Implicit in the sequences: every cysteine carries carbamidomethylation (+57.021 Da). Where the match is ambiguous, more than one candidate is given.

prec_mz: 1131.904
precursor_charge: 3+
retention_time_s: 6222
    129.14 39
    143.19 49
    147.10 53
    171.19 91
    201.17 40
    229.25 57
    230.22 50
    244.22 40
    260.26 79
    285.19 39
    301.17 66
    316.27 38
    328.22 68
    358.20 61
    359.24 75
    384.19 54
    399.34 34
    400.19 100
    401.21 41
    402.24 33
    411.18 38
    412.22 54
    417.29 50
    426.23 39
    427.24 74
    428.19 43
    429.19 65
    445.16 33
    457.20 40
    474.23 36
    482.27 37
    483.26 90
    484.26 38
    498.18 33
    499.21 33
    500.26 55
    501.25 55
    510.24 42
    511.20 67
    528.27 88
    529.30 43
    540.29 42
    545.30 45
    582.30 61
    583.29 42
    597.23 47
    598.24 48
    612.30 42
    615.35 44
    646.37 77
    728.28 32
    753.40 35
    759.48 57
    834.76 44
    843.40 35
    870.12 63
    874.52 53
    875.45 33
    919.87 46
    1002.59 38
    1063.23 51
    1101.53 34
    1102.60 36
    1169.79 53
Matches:
  VANDQSIDLVVDANTVAYN[+0.9840]SSDVKDITADVLK 65%
  VANDQSIDLVVDANTVAYNSSDVKDITADVLK isolated at M+1 20%
  VANDQSIDLVVDAN[+0.9840]TVAYNSSDVKDITADVLK 10%
Precursor neutral mass: 3392.690 Da
Peaks accounted for (first sequence): [(129.14, "y(1)-H2O"), (147.10, "y(1)"), (171.19, "b(2)"), (260.26, "y(2)"), (285.19, "b(3)"), (359.24, "y(3)"), (400.19, "b(4)"), (474.23, "y(4)"), (528.27, "b(5)"), (545.30, "y(5)"), (615.35, "b(6)"), (646.37, "y(6)"), (728.28, "b(7)"), (759.48, "y(7)"), (843.40, "b(8)"), (874.52, "y(8)"), (875.45, "y(8) isotope"), (919.87, "y(17)++"), (1002.59, "y(9)"), (1063.23, "y(20)++"), (1101.53, "y(10)")]

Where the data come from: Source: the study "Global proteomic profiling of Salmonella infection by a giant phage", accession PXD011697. Recorded for this sample: organism: Salmonella enterica serovar Typhimurium; material: cells; medium: M9CA medium with glucose. The proteins had been digested by trypsin. Mass spectrometer: Orbitrap Fusion Lumos. Expect fragment mass errors of up to 0.5 m/z.